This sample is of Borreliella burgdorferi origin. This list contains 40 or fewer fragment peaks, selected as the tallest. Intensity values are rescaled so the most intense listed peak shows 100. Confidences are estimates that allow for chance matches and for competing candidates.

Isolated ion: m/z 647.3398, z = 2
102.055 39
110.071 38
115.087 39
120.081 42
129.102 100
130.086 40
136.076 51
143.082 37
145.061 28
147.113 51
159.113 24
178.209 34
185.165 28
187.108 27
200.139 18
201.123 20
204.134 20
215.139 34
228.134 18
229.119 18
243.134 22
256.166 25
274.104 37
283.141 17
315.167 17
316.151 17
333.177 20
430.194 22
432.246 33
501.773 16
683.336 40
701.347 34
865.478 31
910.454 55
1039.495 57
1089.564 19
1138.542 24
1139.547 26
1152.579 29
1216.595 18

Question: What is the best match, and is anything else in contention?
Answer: (ac)-VIESDYIVEGK (probable, 90%)

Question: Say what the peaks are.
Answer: immonium E at 102.055; y1-H2O at 129.102; y1-NH3 at 130.086; immonium Y at 136.076; y1 at 147.113; y2-NH3 at 187.108; y2 at 204.134; y3-H2O at 315.167; y3-NH3 at 316.151; y3 at 333.177; y4 at 432.246; y8 at 910.454; y9 at 1039.495; y10 at 1152.579

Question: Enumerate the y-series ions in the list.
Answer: y1, y2, y3, y4, y8, y9 and y10.

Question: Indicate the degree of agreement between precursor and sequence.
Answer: Compared with the calculated m/z (647.3323), the error amounts to +11.6 ppm.

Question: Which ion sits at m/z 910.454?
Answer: The ion observed at m/z 910.454 is y8. It represents the last 8 residues (SDYIVEGK), charge 1+.